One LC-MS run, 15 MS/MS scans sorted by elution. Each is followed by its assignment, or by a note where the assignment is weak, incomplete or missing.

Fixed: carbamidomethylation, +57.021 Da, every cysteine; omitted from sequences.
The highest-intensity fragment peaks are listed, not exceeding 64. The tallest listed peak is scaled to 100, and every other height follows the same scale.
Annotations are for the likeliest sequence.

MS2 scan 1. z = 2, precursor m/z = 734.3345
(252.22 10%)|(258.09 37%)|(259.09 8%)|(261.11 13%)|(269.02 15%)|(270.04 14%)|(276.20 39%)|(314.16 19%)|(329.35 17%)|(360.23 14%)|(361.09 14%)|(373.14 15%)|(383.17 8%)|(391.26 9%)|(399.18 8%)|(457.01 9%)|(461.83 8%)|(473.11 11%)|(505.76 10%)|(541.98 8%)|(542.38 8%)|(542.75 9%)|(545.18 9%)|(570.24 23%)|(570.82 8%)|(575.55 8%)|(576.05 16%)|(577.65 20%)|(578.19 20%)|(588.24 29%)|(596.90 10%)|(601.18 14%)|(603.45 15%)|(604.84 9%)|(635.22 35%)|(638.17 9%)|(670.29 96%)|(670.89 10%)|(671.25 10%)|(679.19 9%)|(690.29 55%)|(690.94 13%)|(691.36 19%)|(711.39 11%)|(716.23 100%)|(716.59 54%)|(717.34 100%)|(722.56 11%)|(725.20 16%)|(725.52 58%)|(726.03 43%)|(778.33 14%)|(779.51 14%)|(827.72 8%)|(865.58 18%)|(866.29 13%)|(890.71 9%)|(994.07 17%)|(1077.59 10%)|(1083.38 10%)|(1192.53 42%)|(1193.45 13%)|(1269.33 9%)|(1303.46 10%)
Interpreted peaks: 276.20 (y2), 391.26 (y3), 690.29 (y6), 1083.38 (y10), 542.38 (y10^2), 635.22 (y12^2), 314.16 (b3), 778.33 (b8), 865.58 (b9), 1077.59 (b11), 1192.53 (b12), 596.90 (b12^2), 725.52 (prec-H2O^2), 1193.45 (b12 13C)
Best candidate: VVDAGAQHSPDDEK
Confidence: firm
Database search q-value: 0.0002
Neutral mass: 1466.654 Da

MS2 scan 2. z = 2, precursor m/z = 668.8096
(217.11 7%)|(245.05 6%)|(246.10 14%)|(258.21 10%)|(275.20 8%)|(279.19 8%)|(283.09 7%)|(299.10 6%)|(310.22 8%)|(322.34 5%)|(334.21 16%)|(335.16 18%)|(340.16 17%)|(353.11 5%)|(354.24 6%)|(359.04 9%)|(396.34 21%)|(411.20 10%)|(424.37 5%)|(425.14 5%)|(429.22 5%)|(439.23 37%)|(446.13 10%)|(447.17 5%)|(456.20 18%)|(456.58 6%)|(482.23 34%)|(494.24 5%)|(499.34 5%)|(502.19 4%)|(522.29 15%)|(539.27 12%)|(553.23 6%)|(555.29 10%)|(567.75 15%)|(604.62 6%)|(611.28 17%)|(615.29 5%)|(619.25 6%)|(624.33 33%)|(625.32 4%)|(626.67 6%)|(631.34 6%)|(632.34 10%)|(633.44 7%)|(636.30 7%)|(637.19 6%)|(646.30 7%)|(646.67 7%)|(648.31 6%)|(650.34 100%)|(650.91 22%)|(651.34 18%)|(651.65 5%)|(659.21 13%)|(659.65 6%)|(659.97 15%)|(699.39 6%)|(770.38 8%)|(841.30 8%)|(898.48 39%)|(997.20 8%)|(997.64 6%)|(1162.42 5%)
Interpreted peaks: 539.27 (y4), 699.39 (y5), 841.30 (y7), 898.48 (y8), 499.34 (y9^2), 567.75 (y10^2), 611.28 (y11^2), 340.16 (b3), 439.23 (b4), 1162.42 (b11), 522.29 (y4-NH3), 411.20 (a4), 659.97 (prec-H2O^2)
Best candidate: DSHVGAACNLHR
Confidence: firm
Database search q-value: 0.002
Neutral mass: 1335.605 Da

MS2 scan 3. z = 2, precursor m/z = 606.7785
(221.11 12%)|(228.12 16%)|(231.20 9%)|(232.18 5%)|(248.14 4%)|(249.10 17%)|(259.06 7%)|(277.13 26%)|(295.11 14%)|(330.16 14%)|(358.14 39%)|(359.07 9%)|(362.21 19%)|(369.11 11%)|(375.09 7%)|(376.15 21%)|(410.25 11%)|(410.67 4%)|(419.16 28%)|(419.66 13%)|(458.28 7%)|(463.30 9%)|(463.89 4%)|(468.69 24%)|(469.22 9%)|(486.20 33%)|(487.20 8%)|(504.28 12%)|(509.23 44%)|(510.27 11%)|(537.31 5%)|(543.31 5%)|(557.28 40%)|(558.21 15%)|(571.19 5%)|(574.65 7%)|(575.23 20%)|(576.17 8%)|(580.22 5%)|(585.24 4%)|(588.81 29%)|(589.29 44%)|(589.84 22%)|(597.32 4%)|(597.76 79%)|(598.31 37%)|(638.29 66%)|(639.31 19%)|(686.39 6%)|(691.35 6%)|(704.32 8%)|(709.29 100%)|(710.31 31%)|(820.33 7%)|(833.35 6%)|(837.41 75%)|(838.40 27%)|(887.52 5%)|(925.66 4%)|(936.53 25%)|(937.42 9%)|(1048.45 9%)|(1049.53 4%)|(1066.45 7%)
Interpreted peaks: 248.14 (y2), 362.21 (y3), 509.23 (y4), 638.29 (y5), 709.29 (y6), 837.41 (y7), 419.16 (y7^2), 936.53 (y8), 468.69 (y8^2), 277.13 (b2), 376.15 (b3), 504.28 (b4), 575.23 (b5), 704.32 (b6), 231.20 (y2-NH3), 691.35 (y6-H2O), 820.33 (y7-NH3), 259.06 (b2-H2O), 358.14 (b3-H2O), 486.20 (b4-H2O), 557.28 (b5-H2O), 686.39 (b6-H2O), 833.35 (b7-H2O), 1048.45 (b9-H2O), 249.10 (a2), 597.76 (prec-H2O^2), 359.07 (b3-H2O 13C), 510.27 (y4 13C), 576.17 (b5 13C), 639.31 (y5 13C), 710.31 (y6 13C), 838.40 (y7 13C), 937.42 (y8 13C)
Best candidate: EFVQAEM(ox)NTK
Confidence: firm
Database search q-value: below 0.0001
Neutral mass: 1211.542 Da

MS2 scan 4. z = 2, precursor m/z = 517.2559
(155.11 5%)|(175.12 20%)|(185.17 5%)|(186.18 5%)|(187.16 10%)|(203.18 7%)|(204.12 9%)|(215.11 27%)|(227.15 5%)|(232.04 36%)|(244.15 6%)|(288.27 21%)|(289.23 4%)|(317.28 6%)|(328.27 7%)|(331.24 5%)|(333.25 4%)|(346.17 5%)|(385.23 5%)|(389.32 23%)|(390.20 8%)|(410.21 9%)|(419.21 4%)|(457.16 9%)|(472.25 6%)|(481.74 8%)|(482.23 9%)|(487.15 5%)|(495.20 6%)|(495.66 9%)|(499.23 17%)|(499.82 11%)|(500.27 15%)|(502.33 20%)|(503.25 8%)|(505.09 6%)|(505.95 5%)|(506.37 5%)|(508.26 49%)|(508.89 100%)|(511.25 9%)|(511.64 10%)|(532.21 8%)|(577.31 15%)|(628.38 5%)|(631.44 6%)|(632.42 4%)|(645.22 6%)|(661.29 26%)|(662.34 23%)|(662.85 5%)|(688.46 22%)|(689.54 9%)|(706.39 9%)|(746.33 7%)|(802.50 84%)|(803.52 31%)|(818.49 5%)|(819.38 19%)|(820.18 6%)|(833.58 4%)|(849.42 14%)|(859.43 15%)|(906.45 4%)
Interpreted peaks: 175.12 (y1), 288.27 (y2), 389.32 (y3), 502.33 (y4), 631.44 (y5), 688.46 (y6), 802.50 (y7), 482.23 (y8^2), 232.04 (b2), 346.17 (b3), 532.21 (b5), 645.22 (b6), 746.33 (b7), 859.43 (b8), 215.11 (b2-NH3), 328.27 (b3-H2O), 385.23 (b4-H2O), 204.12 (a2), 508.26 (prec-H2O^2), 390.20 (y3 13C), 503.25 (y4 13C), 689.54 (y6 13C), 803.52 (y7 13C)
Best candidate: ACNGELTIR
Confidence: firm
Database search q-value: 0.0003
Neutral mass: 1032.497 Da

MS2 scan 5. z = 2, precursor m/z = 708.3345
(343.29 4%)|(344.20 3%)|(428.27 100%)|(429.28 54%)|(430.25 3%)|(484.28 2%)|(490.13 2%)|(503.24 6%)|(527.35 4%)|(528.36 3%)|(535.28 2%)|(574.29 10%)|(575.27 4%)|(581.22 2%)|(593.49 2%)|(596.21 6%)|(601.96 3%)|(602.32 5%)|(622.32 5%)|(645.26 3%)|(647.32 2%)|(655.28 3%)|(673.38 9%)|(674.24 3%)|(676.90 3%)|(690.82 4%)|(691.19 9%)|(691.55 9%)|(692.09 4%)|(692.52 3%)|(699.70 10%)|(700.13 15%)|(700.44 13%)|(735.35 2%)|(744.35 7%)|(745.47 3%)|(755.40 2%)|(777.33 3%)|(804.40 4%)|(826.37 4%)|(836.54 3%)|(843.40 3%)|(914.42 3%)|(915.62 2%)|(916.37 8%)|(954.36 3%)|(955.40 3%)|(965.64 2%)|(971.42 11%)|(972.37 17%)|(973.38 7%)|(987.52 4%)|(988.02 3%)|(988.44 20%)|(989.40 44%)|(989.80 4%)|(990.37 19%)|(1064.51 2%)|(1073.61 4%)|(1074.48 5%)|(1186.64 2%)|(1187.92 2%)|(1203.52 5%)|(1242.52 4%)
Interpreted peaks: 428.27 (y4), 527.35 (y5), 755.40 (y7), 1073.61 (y10), 343.29 (b3), 988.44 (b9), 484.28 (b5-NH3), 971.42 (b9-NH3)
Best candidate: NVESACNNVPGVR
Confidence: firm
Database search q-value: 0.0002
Neutral mass: 1414.654 Da

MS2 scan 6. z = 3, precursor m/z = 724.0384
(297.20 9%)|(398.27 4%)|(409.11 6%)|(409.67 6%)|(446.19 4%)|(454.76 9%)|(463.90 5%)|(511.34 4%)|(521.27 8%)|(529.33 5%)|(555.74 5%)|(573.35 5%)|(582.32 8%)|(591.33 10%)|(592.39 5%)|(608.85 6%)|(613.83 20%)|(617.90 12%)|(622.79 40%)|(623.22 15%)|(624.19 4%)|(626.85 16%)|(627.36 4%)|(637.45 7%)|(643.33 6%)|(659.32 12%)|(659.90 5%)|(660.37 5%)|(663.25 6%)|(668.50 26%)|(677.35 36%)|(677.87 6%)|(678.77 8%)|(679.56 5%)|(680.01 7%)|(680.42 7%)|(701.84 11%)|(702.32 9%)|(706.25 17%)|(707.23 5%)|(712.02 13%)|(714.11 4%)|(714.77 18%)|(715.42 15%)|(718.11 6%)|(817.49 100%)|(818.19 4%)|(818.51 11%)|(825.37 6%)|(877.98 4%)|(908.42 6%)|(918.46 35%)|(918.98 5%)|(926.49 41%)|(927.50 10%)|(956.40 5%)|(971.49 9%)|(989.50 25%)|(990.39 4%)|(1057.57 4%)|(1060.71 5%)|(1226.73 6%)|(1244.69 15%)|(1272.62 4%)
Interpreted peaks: 521.27 (y4), 663.25 (y6), 817.49 (y8), 918.46 (y9), 989.50 (y10), 1244.69 (y13), 622.79 (y13^2), 398.27 (b4), 637.45 (b7), 926.49 (b10), 463.90 (b10^2), 555.74 (b12^2), 591.33 (b13^2), 626.85 (b14^2), 677.35 (b15^2), 702.32 (y7-H2O), 971.49 (y10-H2O), 613.83 (y13-H2O^2), 877.98 (y19-H2O^2), 908.42 (b10-H2O), 582.32 (b13-H2O^2), 617.90 (b14-H2O^2), 668.50 (b15-H2O^2), 927.50 (b10 13C), 990.39 (y10 13C)
Best candidate: TPAKPAATSTPSAATPGAAWTSK
Confidence: firm
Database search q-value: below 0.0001
Neutral mass: 2169.093 Da

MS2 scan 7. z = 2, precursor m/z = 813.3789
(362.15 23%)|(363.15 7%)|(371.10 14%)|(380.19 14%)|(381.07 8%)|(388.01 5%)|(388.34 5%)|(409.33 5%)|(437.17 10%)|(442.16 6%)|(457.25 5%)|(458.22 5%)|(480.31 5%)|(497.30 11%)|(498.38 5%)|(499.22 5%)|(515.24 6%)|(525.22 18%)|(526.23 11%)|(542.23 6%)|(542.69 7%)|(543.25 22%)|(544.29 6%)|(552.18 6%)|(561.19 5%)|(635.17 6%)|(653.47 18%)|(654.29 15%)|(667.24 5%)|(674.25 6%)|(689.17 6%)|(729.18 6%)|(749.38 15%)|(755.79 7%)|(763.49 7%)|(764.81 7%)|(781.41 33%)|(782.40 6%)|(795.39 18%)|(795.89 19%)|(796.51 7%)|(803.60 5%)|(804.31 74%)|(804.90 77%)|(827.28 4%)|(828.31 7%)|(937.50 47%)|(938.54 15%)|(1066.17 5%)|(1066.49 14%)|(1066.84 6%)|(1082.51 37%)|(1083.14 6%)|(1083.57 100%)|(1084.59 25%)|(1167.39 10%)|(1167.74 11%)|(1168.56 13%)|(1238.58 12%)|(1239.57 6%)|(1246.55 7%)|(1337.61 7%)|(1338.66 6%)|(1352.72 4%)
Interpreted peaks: 437.17 (y3), 552.18 (y4), 653.47 (y5), 781.41 (y6), 937.50 (y8), 1066.49 (y9), 1167.74 (y10), 1238.58 (y11), 1337.61 (y12), 749.38 (y13^2), 689.17 (b6), 1352.72 (b12), 763.49 (y6-H2O), 371.10 (b3-NH3), 442.16 (b4-NH3), 542.23 (b5-H2O), 543.25 (b5-NH3), 828.31 (b8-NH3), 804.31 (prec-H2O^2), 544.29 (b5-NH3 13C), 782.40 (y6 13C), 938.54 (y8 13C), 1239.57 (y11 13C), 1338.66 (y12 13C)
Best candidate: QCVATEGVQTDYVR
Confidence: firm
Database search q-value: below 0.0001
Neutral mass: 1624.743 Da

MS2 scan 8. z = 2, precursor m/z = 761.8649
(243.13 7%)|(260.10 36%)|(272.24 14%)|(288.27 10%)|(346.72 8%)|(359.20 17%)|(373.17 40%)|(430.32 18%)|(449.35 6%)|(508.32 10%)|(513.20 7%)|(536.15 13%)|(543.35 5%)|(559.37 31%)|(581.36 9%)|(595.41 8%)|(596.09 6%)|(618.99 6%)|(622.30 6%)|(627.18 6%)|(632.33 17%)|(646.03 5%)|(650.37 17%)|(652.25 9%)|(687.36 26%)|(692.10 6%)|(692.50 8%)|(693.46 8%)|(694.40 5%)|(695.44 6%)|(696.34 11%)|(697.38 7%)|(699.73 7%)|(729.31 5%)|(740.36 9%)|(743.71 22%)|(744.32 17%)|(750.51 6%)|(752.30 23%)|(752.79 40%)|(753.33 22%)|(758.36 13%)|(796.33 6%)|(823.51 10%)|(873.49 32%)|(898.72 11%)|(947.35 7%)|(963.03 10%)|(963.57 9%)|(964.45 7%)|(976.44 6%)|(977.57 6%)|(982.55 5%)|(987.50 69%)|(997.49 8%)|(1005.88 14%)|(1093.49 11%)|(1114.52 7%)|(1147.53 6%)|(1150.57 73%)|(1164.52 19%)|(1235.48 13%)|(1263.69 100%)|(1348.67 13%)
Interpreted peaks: 288.27 (y2), 359.20 (y3), 430.32 (y4), 559.37 (y5), 687.36 (y6), 758.36 (y7), 873.49 (y8), 987.50 (y9), 1150.57 (y10), 1263.69 (y11), 696.34 (y12^2), 260.10 (b2), 373.17 (b3), 536.15 (b4), 650.37 (b5), 964.45 (b8), 1093.49 (b9), 1164.52 (b10), 1235.48 (b11), 1348.67 (b12), 740.36 (y7-H2O), 243.13 (b2-NH3), 632.33 (b5-H2O), 947.35 (b8-NH3), 1147.53 (b10-NH3), 508.32 (a4), 622.30 (a5), 752.79 (prec-H2O^2)
Best candidate: MQLYNDAQEAALR
Confidence: firm
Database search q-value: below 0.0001
Neutral mass: 1521.715 Da

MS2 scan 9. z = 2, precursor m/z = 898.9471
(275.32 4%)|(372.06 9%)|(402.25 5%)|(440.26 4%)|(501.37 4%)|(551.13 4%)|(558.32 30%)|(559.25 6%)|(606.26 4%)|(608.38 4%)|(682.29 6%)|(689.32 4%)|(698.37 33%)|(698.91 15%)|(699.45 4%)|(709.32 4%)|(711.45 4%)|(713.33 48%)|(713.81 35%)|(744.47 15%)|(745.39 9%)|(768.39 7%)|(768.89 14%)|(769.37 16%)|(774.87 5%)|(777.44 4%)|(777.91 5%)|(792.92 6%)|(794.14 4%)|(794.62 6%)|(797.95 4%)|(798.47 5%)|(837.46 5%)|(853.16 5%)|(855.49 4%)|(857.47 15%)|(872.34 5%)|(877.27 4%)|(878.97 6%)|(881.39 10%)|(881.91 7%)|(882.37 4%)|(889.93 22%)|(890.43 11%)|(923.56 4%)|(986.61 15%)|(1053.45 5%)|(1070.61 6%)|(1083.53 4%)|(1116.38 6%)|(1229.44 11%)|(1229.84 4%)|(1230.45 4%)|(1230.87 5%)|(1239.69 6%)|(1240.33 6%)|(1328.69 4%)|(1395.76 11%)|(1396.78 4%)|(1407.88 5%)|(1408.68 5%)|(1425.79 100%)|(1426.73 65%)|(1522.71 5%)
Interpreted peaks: 275.32 (y2), 501.37 (y4), 558.32 (y5), 744.47 (y6), 857.47 (y7), 986.61 (y8), 1229.44 (y10), 1328.69 (y11), 1425.79 (y12), 713.33 (y12^2), 777.44 (y13^2), 372.06 (b3), 682.29 (b6), 1053.45 (b9), 1239.69 (b10), 1522.71 (b13), 1408.68 (y12-NH3), 551.13 (b5-NH3), 768.89 (y13-H2O^2 or y13-NH3^2), 889.93 (prec-H2O^2), 559.25 (y5 13C), 745.39 (y6 13C), 1426.73 (y12 13C)
Best candidate: GWQPVNEELWGPEKK
Confidence: firm
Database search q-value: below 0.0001
Neutral mass: 1795.880 Da

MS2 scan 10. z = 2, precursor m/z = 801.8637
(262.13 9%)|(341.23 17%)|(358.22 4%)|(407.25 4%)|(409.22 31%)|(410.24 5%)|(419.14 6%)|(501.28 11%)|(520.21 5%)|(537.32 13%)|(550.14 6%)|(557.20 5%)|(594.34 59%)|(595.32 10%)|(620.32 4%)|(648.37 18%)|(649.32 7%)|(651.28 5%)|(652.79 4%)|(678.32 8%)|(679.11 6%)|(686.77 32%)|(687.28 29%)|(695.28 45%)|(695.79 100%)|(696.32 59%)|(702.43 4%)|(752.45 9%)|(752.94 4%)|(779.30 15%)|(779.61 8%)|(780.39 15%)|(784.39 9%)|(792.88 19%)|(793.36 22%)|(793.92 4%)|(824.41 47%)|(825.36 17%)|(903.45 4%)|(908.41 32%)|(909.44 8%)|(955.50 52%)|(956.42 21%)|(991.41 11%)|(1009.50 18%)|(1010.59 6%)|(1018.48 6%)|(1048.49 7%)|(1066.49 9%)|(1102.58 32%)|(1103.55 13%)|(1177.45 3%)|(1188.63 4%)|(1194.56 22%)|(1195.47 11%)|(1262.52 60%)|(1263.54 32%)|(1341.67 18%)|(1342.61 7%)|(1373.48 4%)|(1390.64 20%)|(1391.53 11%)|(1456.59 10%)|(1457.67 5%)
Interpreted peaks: 262.13 (y2), 409.22 (y3), 537.32 (y4), 594.34 (y5), 695.28 (y6), 824.41 (y7), 955.50 (y8), 1102.58 (y9), 1262.52 (y10), 1390.64 (y11), 695.79 (y11^2), 752.45 (y12^2), 341.23 (b3), 501.28 (b4), 648.37 (b5), 779.30 (b6), 908.41 (b7), 1009.50 (b8), 1066.49 (b9), 1194.56 (b10), 1341.67 (b11), 1456.59 (b12), 520.21 (y4-NH3), 678.32 (y6-NH3), 991.41 (b8-H2O), 1048.49 (b9-H2O), 1177.45 (b10-NH3), 620.32 (a5), 792.88 (prec-H2O^2), 410.24 (y3 13C), 595.32 (y5 13C), 649.32 (b5 13C), 825.36 (y7 13C), 909.44 (b7 13C), 956.42 (y8 13C), 1010.59 (b8 13C), 1103.55 (y9 13C), 1195.47 (b10 13C), 1263.54 (y10 13C), 1342.61 (b11 13C), 1391.53 (y11 13C), 1457.67 (b12 13C)
Best candidate: VIQCFMETGQFDK
Confidence: firm
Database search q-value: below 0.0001
Neutral mass: 1601.713 Da

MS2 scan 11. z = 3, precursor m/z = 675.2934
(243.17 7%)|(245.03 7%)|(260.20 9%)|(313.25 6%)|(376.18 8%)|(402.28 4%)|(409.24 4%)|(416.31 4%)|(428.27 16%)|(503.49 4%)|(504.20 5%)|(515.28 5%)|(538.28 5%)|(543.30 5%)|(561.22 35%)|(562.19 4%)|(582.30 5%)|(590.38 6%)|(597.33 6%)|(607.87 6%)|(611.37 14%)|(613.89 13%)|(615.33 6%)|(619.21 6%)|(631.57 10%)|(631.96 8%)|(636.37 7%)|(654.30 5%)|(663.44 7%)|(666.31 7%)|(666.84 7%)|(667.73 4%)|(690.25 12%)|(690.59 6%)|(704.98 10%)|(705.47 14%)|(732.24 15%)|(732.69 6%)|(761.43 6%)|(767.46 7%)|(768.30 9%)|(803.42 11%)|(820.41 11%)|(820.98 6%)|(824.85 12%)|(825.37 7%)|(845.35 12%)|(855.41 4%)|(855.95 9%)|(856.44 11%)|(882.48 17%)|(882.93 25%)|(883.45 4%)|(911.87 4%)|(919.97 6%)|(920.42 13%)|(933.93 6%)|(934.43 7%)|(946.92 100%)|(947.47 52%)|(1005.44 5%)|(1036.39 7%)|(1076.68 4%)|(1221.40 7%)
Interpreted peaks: 376.18 (y3), 504.20 (y4), 561.22 (y5), 690.25 (y6), 803.42 (y7), 590.38 (y10^2), 260.20 (b2), 428.27 (b4), 515.28 (b5), 732.24 (b7), 845.35 (b8), 1005.44 (b9), 1221.40 (b11), 611.37 (b11^2), 824.85 (b15^2), 882.48 (b16^2), 946.92 (b17^2), 543.30 (y5-H2O), 562.19 (y5 13C)
Best candidate: VCPASCGICSELEGKDEL
Confidence: firm
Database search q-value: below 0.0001
Neutral mass: 2022.858 Da

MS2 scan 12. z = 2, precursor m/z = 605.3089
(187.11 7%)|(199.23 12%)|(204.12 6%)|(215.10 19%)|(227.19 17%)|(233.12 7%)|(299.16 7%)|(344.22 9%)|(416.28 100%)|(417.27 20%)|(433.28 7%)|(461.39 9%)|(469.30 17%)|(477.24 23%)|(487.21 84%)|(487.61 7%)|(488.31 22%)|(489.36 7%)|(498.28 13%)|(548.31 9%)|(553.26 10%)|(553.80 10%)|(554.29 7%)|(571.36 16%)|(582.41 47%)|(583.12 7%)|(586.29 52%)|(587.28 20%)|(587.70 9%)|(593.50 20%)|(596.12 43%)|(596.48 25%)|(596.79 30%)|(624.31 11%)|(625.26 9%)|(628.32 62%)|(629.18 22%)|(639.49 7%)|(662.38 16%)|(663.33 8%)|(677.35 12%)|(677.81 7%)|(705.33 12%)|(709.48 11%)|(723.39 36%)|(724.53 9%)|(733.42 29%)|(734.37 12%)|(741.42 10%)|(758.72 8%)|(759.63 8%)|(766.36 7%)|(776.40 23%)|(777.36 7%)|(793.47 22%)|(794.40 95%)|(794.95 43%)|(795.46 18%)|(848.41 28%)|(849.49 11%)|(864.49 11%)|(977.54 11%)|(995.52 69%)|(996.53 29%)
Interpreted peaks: 204.12 (y2), 416.28 (y4), 487.21 (y5), 586.29 (y6), 733.42 (y7), 848.41 (y8), 995.52 (y9), 498.28 (y9^2), 215.10 (b2), 477.24 (b4), 624.31 (b5), 723.39 (b6), 794.40 (b7), 344.22 (b3-H2O), 705.33 (b6-H2O), 776.40 (b7-H2O), 766.36 (a7), 596.12 (prec-H2O^2), 417.27 (y4 13C), 587.28 (y6 13C), 724.53 (b6 13C), 734.37 (y7 13C), 777.36 (b7-H2O 13C), 849.49 (y8 13C), 996.53 (y9 13C)
Best candidate: LTFDFVAPDGK
Confidence: firm
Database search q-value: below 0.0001
Neutral mass: 1208.603 Da

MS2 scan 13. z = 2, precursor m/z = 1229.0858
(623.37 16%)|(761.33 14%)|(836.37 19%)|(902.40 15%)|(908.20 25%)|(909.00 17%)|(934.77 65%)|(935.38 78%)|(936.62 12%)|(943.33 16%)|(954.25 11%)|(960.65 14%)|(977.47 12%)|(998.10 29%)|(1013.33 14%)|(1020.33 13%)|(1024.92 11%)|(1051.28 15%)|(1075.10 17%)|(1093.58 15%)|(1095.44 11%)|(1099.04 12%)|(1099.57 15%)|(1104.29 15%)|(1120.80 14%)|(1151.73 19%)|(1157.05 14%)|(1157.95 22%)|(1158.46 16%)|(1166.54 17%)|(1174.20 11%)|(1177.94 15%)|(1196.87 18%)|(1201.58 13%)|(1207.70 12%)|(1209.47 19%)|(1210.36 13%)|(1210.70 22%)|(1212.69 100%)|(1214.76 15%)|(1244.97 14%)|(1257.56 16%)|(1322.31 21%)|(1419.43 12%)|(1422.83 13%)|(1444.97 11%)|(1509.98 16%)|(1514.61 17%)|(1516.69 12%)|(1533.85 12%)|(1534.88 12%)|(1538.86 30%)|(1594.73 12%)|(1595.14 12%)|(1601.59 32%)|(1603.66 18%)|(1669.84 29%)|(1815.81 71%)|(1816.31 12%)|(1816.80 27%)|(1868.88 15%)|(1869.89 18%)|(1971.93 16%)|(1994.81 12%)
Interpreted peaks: 943.33 (y9), 1212.69 (y12), 1509.98 (y15), 1669.84 (y16), 1994.81 (y19), 998.10 (y19^2), 1514.61 (b14), 1594.73 (b15-NH3), 1104.29 (a10)
Best candidate: SNCTPLDCPSIPATPGEPFVLGK
Confidence: tentative
Could also be: TTYSPGQTSTWGTGDRFLTQPR (speculative)
Different peptides fit this precursor.
Neutral mass: 2456.157 Da

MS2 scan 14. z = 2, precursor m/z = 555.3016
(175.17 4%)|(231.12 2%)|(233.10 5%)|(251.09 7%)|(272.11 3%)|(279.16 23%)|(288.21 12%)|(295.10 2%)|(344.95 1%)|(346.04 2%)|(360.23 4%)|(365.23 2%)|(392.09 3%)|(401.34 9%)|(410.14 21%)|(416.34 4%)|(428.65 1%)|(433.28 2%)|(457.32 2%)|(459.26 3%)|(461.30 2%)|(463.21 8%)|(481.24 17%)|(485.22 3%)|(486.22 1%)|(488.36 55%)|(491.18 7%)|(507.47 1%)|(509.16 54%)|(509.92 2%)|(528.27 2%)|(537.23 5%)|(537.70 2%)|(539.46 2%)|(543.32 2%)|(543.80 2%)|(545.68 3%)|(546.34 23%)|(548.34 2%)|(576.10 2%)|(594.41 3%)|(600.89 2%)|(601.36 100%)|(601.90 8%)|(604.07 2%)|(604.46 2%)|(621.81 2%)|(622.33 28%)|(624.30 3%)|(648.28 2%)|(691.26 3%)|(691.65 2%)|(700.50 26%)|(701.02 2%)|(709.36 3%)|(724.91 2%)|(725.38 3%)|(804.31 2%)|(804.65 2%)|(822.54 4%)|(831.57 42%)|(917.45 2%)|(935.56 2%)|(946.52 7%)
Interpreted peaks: 175.17 (y1), 288.21 (y2), 401.34 (y3), 488.36 (y4), 601.36 (y5), 700.50 (y6), 831.57 (y7), 416.34 (y7^2), 946.52 (y8), 279.16 (b2), 410.14 (b3), 509.16 (b4), 622.33 (b5), 709.36 (b6), 822.54 (b7), 935.56 (b8), 392.09 (b3-H2O), 491.18 (b4-H2O), 604.46 (b5-H2O), 691.26 (b6-H2O), 251.09 (a2), 481.24 (a4), 594.41 (a5), 546.34 (prec-H2O^2)
Best candidate: YDMVISLLR
Confidence: firm
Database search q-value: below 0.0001
Neutral mass: 1108.589 Da

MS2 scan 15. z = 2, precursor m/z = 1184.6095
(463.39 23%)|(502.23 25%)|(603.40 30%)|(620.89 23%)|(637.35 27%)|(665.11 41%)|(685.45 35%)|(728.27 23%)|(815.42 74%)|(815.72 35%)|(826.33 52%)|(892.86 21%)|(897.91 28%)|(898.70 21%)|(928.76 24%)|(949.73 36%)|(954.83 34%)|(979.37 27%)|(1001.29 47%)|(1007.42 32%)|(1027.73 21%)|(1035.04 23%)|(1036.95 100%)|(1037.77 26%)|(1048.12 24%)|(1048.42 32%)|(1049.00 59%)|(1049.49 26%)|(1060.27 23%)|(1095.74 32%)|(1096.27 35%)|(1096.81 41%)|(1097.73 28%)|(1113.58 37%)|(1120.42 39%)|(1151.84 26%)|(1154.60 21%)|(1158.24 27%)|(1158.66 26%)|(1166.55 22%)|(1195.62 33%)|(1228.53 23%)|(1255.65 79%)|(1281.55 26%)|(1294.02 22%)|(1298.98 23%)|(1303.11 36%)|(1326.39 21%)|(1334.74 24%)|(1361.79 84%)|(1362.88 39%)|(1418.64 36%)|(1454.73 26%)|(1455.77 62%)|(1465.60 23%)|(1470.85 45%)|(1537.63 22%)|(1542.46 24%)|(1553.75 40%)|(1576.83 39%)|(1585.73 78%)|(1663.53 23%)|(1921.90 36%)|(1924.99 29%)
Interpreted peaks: 603.40 (y5), 815.42 (y7), 1113.58 (y10), 1228.53 (y11), 1470.85 (y13), 1585.73 (y14), 949.73 (y17^2), 1027.73 (b9), 1255.65 (b11), 1553.75 (b14), 637.35 (b6-H2O)
Best candidate: VLEEALKDELDQGLPDSEVLR
Confidence: firm
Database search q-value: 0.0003
Neutral mass: 2367.204 Da

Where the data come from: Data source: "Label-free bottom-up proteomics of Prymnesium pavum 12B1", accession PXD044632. Material from Prymnesium parvum was analysed. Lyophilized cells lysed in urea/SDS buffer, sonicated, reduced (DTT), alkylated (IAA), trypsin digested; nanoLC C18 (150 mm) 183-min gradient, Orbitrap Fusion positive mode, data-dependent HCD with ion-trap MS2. Sample details: strain: 12B1; material: lyophilized cell pellet; extract: tryptic peptides (urea/SDS lysate). The enzyme used for digestion was trypsin. Recorded with CID fragmentation (instrument: Orbitrap Fusion). Fragment tolerance: 0.5 m/z.